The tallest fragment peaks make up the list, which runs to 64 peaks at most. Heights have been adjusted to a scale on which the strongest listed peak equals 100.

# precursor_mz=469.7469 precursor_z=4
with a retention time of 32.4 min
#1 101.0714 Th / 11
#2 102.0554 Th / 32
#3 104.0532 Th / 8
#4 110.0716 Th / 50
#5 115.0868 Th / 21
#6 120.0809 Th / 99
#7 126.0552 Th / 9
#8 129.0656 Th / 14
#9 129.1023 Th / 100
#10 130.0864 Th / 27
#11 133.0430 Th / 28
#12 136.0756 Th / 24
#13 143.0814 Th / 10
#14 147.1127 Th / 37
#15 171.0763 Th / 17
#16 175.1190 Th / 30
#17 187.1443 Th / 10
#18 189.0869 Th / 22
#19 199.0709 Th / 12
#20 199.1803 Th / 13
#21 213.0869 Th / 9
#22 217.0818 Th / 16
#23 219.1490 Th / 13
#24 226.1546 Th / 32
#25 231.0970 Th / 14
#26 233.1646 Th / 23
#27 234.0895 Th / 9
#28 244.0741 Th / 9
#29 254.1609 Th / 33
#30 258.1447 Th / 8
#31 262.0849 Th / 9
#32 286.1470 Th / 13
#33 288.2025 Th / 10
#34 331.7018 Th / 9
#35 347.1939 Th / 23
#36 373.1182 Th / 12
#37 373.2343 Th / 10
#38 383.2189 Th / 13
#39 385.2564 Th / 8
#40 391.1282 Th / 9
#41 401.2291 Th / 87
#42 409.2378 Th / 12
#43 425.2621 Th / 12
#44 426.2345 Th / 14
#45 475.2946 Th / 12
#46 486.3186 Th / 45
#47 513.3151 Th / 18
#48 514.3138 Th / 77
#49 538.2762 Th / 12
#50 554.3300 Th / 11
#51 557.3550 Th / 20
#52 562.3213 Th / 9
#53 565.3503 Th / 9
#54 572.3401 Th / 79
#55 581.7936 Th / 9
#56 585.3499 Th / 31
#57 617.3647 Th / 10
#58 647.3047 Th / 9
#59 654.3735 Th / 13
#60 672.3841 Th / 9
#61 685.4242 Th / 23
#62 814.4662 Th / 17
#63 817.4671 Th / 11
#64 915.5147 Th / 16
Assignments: 147.11 -> y1 +K, 347.19 -> y3 +AE, 572.34 -> y5 +PK, 685.42 -> y6 +L, 814.47 -> y7 +E, 915.51 -> y8 +T, 538.28 -> y9²⁺ +C(cam), 254.16 -> b2 +RP, 401.23 -> b3 +F, 514.31 -> b4 +L, 585.35 -> b5 +A, 672.38 -> b6 +S, 129.10 -> y1-H2O, 130.09 -> y1-NH3, 258.14 -> y2-H2O, 554.33 -> y5-H2O, 383.22 -> b3-H2O, 654.37 -> b6-H2O, 373.23 -> a3, 486.32 -> a4, 557.36 -> a5, 189.09 -> int. SE-CO, 199.07 -> int. SE-H2O, 213.09 -> int. TE-H2O, 217.08 -> int. SE, 226.15 -> int. PK, 231.10 -> int. TE, 234.09 -> int. C(cam)T-CO, 244.07 -> int. C(cam)T-H2O, 262.08 -> int. C(cam)T, 373.12 -> int. EC(cam)T-H2O, 391.13 -> int. EC(cam)T, 426.23 -> int. PKAE, 102.06 -> immonium E, 120.08 -> immonium F, 133.04 -> immonium C(cam)
Peptide: RPFLASEC(cam)TELPKAEK - secure
Formula: C82H134N22O26S | Mass error: +1.3 ppm | Species: Homo sapiens | Measured neutral mass: 1874.958 Da

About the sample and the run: Material from Homo sapiens was analysed. Sample conditions: material: peripheral blood mononuclear cells; treatment: untreated control; extract: nuclear proteins; method: Q Exactive LC-MS/MS. The digesting enzyme was trypsin. Fragmentation technique: HCD.